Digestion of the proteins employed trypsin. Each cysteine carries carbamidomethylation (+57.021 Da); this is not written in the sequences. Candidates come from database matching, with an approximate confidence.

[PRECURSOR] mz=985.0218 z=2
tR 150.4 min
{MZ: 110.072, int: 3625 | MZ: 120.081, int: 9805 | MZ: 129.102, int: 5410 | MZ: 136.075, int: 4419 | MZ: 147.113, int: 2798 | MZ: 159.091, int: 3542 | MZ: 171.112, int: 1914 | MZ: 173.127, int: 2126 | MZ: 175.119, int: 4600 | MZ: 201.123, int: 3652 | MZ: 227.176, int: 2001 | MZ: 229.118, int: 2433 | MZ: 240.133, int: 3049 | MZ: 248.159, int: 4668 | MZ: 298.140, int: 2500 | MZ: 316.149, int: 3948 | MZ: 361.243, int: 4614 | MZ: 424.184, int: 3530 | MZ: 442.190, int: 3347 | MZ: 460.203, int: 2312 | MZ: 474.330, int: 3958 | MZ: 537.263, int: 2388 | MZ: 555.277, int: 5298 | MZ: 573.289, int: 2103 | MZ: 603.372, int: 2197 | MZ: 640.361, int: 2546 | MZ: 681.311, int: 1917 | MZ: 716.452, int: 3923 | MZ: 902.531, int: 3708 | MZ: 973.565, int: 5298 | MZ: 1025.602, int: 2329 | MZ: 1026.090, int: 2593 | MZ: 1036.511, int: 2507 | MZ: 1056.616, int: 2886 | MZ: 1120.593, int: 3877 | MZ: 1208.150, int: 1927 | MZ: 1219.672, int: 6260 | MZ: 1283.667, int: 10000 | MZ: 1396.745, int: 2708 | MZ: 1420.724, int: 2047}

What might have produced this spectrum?
GSISDLLYM(ox)AWLEILTK 99%

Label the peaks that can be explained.
ion	m/z
y1 +K	147.113
y2 +T	248.159
y3 +L	361.243
y4 +I	474.330
y5 +E	603.372
y6 +L	716.452
y7 +W	902.531
y8 +A	973.565
y9 +M(ox)	1120.593
y10 +Y	1283.667
y11 +L	1396.745
b5	460.203
b6 +L	573.289
y1-H2O	129.102
y10-CH4SO	1219.672
b3-H2O	240.133
b5-H2O	442.190
b6-H2O	555.277
int SI-CO	173.127
int SI	201.123
int LL	227.176
int DL	229.118
int ISD-H2O	298.140
int ISD	316.149
imm Y	136.075
imm W	159.091

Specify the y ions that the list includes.
y1, y2, y3, y4, y5, y6, y7, y8, y9, y10 and y11.

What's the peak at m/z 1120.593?
What appears at m/z 1120.593 is y9, namely the last 9 residues (MAWLEILTK), charge 1+.

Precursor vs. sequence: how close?
Referenced to the computed m/z of 985.0212, the error is +0.6 ppm.

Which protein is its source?
Solute carrier family 12 member 1 (Slc12a1, P55014), residues 1059 to 1075.